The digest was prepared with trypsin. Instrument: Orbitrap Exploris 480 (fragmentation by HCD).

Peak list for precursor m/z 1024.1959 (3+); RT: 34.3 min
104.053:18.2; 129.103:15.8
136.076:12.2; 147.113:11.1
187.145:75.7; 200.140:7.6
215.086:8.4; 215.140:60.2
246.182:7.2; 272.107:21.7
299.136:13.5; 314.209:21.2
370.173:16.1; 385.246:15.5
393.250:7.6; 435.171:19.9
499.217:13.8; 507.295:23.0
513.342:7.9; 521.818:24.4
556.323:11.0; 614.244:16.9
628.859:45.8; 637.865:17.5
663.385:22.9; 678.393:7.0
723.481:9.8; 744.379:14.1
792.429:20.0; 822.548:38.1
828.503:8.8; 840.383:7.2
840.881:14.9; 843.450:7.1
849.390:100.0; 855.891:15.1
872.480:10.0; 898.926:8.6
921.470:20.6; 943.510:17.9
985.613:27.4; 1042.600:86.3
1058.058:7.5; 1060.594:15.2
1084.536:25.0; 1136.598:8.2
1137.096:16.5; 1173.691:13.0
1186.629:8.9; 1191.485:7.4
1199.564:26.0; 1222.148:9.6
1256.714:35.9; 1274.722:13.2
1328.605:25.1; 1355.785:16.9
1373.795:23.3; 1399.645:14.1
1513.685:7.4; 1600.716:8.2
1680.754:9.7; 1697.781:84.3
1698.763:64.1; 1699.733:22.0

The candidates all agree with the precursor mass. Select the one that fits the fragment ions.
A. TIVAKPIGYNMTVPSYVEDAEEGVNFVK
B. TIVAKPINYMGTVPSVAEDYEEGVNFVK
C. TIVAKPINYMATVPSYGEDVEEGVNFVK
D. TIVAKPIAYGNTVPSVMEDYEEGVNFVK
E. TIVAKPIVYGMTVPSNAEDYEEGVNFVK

E; TIVAKPIVYGMTVPSNAEDYEEGVNFVK.

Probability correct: 99%
What each peak is: M immonium (104.053), y1-H2O (129.103), Y immonium (136.076), y1 (147.113), a2 (187.145), int(AK) (200.140), b2 (215.140), y2 (246.182), int(PSN) (299.136), b3 (314.209), int(PSNA) (370.173), b4 (385.246), y3 (393.250), int(PSNAE) (499.217), y4 (507.295), b5 (513.342), b10++ (521.818), int(PSNAED) (614.244), b12-H2O++ (628.859), b12++ (637.865), y6 (663.385), b13-H2O++ (678.393), b7 (723.481), y7 (792.429), b8 (822.548), y15-H2O++ (840.383), y15-NH3++ (840.881), y15++ (849.390), y16++ (898.926), y8 (921.470), b9 (985.613), y9 (1084.536), y10 (1199.564), b12-H2O (1256.714), b12 (1274.722), y11 (1328.605), b13-H2O (1355.785), b13 (1373.795), y12 (1399.645), y13 (1513.685), y14 (1600.716), y15-NH3 (1680.754), y15 (1697.781)